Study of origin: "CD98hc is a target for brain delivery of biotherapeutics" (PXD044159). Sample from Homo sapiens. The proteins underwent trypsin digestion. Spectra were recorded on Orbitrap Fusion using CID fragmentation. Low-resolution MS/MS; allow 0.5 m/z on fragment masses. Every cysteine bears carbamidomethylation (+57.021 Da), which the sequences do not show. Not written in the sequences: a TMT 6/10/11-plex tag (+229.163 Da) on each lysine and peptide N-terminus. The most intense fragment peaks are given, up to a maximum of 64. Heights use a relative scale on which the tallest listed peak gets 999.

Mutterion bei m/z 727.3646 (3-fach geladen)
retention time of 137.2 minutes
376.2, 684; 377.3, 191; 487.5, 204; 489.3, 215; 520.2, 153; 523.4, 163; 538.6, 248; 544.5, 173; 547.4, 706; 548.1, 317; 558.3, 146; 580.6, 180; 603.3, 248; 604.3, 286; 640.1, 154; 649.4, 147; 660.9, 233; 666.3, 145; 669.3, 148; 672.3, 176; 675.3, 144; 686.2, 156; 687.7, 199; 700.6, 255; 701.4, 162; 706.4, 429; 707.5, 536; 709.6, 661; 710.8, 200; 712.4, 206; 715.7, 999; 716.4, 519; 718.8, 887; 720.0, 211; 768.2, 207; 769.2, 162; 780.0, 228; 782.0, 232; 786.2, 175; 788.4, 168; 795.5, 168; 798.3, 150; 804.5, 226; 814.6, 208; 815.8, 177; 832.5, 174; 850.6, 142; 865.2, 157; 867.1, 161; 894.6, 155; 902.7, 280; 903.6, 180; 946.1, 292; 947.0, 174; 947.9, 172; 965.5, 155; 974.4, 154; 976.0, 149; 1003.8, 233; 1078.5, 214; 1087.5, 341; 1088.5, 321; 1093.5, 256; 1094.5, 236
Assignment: ELDLSDANPEVTM(+15.99)TMLR
How sure: 0.75
Also possible: ELDLSDANPEVTMTM(+15.99)LR (0.10)
Localization is not certain.
Species: Homo sapiens
Labelled peaks for the leading candidate:
y4 520.2
y6 768.2
y9 1093.5
y9^2+ 547.4
y10^2+ 604.3
y11^2+ 640.1
b4 700.6
b8 1087.5
b8^2+ 544.5
b16^2+ 1003.8
b6 or y16-H2O^2+ 902.7